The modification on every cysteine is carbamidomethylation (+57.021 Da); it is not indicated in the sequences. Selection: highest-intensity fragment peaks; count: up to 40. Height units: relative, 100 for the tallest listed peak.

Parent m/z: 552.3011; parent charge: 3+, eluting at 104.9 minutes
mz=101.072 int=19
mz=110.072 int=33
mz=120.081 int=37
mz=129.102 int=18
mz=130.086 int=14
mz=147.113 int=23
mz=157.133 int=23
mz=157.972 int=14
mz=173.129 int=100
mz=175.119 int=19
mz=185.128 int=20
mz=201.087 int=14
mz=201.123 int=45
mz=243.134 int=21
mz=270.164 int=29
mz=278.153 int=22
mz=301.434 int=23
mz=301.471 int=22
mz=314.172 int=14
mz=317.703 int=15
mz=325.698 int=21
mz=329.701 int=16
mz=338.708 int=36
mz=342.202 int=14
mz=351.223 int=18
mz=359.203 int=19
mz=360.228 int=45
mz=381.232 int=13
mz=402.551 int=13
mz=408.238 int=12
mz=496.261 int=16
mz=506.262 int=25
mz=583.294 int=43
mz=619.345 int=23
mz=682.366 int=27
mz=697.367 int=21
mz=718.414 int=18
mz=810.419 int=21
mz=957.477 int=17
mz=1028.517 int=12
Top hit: SLLALEAFQVSHPSR
Confidence: 99%
Next best: none close
PTMs: none
Matched intensity: 51%
Backbone bonds with an ion: 8 of 14
Observed mass: 1653.881 Da
Residues the ladder does not order: S1-L2, L3-E6, A7-F8, P13-S14
Peak identities:
| m/z | ion |
|---|---|
| 101.072 | imm(Q) |
| 110.072 | imm(H) |
| 120.081 | imm(F) |
| 157.133 | LA-CO internal |
| 173.129 | a2 |
| 175.119 | y1 |
| 185.128 | LA internal |
| 201.087 | EA internal |
| 201.123 | b2 |
| 243.134 | LE internal |
| 314.172 | ALE internal |
| 359.203 | y3 |
| 496.261 | y4 |
| 583.294 | y5 |
| 682.366 | y6 |
| 810.419 | y7 |
| 1028.517 | y9 |

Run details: The sample derives from Sus scrofa domesticus. Digestion protease: trypsin. Instrument: Q Exactive HF, HCD.